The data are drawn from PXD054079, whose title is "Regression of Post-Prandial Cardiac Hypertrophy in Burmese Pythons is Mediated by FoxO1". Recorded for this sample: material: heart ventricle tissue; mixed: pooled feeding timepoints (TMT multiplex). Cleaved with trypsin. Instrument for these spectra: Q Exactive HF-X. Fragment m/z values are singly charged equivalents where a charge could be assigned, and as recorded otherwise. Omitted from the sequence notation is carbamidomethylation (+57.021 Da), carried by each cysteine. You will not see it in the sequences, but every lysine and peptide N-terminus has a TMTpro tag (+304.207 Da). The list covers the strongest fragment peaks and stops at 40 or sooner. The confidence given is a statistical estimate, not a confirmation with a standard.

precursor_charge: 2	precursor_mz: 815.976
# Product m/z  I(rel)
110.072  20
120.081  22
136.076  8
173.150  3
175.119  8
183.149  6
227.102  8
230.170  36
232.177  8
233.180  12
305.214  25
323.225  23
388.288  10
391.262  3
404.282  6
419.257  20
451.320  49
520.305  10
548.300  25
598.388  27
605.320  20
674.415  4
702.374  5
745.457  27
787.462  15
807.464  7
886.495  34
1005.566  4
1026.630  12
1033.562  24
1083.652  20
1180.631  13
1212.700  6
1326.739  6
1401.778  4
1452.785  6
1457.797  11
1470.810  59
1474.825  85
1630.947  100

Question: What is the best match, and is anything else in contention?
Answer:
- NEGPLAFFK | 99%

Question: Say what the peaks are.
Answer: y1+ = 451.320, y2+ = 598.388, y3+ = 745.457, y6+ = 1026.630, y7+ = 1083.652, y8+ = 1212.700, b1+ = 419.257, b2+ = 548.300, b3+ = 605.320, b4+ = 702.374, b6+ = 886.495, b7+ = 1033.562, b8+ = 1180.631, a1+ = 391.262, a2+ = 520.305, a7+ = 1005.566, prec-NH3++ = 807.464, prec+ = 1630.947, imm(F) = 120.081, intact tag = 305.214

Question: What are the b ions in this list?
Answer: b1, b2, b3, b4, b6, b7 and b8.

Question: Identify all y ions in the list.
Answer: y1, y2, y3, y6, y7 and y8.

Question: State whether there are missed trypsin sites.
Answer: None.